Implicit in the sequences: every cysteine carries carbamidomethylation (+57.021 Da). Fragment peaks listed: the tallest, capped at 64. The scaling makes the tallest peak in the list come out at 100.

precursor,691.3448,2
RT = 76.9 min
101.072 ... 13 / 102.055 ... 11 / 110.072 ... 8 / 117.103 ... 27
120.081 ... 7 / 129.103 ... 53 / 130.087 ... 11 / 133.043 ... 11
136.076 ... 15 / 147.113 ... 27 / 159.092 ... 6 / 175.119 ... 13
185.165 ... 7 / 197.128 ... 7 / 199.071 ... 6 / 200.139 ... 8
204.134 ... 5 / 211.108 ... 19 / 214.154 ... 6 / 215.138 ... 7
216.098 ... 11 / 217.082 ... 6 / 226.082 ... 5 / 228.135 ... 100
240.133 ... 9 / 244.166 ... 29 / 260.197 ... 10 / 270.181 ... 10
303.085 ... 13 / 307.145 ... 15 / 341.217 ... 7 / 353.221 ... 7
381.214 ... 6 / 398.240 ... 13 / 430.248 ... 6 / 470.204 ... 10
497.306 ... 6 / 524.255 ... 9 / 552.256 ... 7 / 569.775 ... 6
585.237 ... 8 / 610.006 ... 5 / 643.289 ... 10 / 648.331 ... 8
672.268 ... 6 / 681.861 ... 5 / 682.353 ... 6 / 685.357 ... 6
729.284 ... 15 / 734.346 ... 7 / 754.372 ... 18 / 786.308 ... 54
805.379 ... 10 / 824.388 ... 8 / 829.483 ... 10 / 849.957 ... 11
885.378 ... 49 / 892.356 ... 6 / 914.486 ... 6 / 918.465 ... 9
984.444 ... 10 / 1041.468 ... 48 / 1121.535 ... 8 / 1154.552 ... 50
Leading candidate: VQIGVVGGSDYCK
Conf.: 0.99
PTMs: only the fixed ones; Chemical formula: C59H96N16O20S; Calculated monoisotopic mass: 1380.6708 Da; Precursor mass error: +3.1 ppm; Intensity explained: 61%; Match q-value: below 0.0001; Source protein: Phosphomannomutase 1 (PMM1, Q92871); Residues whose order the peaks leave open: V1-Q2
Assigned peaks:
101.072 ... 13 immonium Q / 102.055 ... 11 none / 110.072 ... 8 none / 117.103 ... 27 none
120.081 ... 7 none / 129.103 ... 53 y1-H2O+ / 130.087 ... 11 y1-NH3+ / 133.043 ... 11 immonium C(cam)
136.076 ... 15 immonium Y / 147.113 ... 27 y1+ / 159.092 ... 6 none / 175.119 ... 13 none
185.165 ... 7 none / 197.128 ... 7 none / 199.071 ... 6 none / 200.139 ... 8 a2+
204.134 ... 5 none / 211.108 ... 19 b2-NH3+ / 214.154 ... 6 none / 215.138 ... 7 none
216.098 ... 11 none / 217.082 ... 6 none / 226.082 ... 5 none / 228.135 ... 100 b2+
240.133 ... 9 none / 244.166 ... 29 none / 260.197 ... 10 none / 270.181 ... 10 int(IGV)
303.085 ... 13 none / 307.145 ... 15 y2+ / 341.217 ... 7 b3+ / 353.221 ... 7 none
381.214 ... 6 b4-NH3+ / 398.240 ... 13 b4+ / 430.248 ... 6 none / 470.204 ... 10 y3+
497.306 ... 6 b5+ / 524.255 ... 9 none / 552.256 ... 7 none / 569.775 ... 6 none
585.237 ... 8 y4+ / 610.006 ... 5 none / 643.289 ... 10 none / 648.331 ... 8 none
672.268 ... 6 y5+ / 681.861 ... 5 none / 682.353 ... 6 none / 685.357 ... 6 none
729.284 ... 15 y6+ / 734.346 ... 7 none / 754.372 ... 18 none / 786.308 ... 54 y7+
805.379 ... 10 none / 824.388 ... 8 none / 829.483 ... 10 none / 849.957 ... 11 none
885.378 ... 49 y8+ / 892.356 ... 6 none / 914.486 ... 6 none / 918.465 ... 9 none
984.444 ... 10 y9+ / 1041.468 ... 48 y10+ / 1121.535 ... 8 none / 1154.552 ... 50 y11+

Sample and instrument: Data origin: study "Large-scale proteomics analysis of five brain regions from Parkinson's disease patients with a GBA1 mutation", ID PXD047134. Organism of origin: Homo sapiens. The sample: material: brain tissue; clinical group: idiopathic Parkinson's disease. Protein digestion was performed with trypsin. Which instrument and fragmentation? Q Exactive HF and HCD.